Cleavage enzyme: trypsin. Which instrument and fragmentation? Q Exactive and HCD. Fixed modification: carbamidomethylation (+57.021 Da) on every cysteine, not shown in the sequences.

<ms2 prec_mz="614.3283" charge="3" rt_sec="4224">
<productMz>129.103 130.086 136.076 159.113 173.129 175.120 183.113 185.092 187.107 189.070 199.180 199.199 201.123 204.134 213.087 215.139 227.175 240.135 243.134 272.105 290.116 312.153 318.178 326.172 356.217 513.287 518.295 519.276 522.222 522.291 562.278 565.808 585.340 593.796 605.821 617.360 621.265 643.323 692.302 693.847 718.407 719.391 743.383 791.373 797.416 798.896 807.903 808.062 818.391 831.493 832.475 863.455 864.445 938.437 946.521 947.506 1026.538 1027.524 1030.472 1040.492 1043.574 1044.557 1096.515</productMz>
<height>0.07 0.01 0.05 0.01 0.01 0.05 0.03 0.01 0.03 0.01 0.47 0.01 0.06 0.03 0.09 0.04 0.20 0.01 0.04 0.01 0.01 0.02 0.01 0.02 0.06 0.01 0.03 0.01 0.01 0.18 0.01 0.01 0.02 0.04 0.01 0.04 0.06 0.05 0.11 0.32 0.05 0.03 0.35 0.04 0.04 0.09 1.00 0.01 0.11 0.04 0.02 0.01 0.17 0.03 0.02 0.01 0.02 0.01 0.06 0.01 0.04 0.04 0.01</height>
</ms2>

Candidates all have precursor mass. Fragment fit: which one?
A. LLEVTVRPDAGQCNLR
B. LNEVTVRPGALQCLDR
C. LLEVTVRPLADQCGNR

The answer is A, LLEVTVRPDAGQCNLR.

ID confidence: confident, 99%
Fragment matches: {"175.120": "y1", "562.278": "y4", "818.391": "y7", "1030.472": "y9", "593.796": "y10²⁺", "643.323": "y11²⁺", "693.847": "y12²⁺", "743.383": "y13²⁺", "807.903": "y14²⁺", "864.445": "y15²⁺", "227.175": "b2", "356.217": "b3", "798.896": "y14-H2O²⁺", "199.180": "a2", "173.129": "int. VT-CO", "183.113": "int. VT-H2O", "185.092": "int. PD-CO", "201.123": "int. VT", "213.087": "int. PD", "215.139": "int. LE-CO", "243.134": "int. LE"}